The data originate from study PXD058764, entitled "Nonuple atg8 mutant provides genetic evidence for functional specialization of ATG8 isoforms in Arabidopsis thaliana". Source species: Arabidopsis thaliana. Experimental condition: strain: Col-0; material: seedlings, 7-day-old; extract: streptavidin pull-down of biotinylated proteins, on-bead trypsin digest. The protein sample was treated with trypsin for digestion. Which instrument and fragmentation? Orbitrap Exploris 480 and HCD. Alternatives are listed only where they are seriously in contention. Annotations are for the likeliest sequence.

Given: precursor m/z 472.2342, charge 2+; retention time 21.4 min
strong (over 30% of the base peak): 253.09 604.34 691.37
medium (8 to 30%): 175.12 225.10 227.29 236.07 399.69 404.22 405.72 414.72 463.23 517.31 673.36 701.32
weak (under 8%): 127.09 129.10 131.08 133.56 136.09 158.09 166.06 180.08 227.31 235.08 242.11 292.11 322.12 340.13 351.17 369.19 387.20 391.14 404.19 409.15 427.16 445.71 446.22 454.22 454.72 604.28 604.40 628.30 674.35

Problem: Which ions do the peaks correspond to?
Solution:
  175.12 y1 +R
  404.22 y4 +GTA
  517.31 y5 +L
  604.34 y6 +S
  691.37 y7 +S
  414.72 y8++ +H
  253.09 b2 +DH
  340.13 b3 +S
  427.16 b4 +S
  158.09 y1-NH3
  387.20 y4-NH3
  673.36 y7-H2O
  674.35 y7-NH3
  405.72 y8-H2O++
  235.08 b2-H2O
  322.12 b3-H2O
  409.15 b4-H2O
  225.10 a2
  463.23 prec-H2O++

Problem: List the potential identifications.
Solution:
- DHSSLGTAR, 99%

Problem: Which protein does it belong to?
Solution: Maltase (AT9943_LOCUS18913, A0A7G2FDZ4), residues 1037 to 1045 (shared; other genes: 1).

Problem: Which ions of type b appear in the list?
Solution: b2, b3 and b4.